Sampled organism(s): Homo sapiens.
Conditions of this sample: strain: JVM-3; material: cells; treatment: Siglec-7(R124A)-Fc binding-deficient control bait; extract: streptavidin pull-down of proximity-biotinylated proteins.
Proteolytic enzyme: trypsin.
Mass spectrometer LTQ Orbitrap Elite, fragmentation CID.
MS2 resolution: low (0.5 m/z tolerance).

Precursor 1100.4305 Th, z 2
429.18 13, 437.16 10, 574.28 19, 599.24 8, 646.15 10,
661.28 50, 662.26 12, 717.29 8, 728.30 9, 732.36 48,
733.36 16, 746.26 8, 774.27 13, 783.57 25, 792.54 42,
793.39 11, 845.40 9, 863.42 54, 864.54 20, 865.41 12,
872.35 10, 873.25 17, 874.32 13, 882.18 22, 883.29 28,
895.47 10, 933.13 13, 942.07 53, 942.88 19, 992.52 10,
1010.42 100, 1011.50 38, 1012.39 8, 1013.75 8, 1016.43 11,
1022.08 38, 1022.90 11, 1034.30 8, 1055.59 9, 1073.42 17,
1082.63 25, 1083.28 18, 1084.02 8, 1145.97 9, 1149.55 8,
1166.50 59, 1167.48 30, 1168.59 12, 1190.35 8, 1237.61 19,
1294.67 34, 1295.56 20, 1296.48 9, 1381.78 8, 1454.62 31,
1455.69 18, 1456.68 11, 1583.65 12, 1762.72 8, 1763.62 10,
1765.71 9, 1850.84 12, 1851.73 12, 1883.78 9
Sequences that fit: unknown
Precursor neutral mass: 2198.846 Da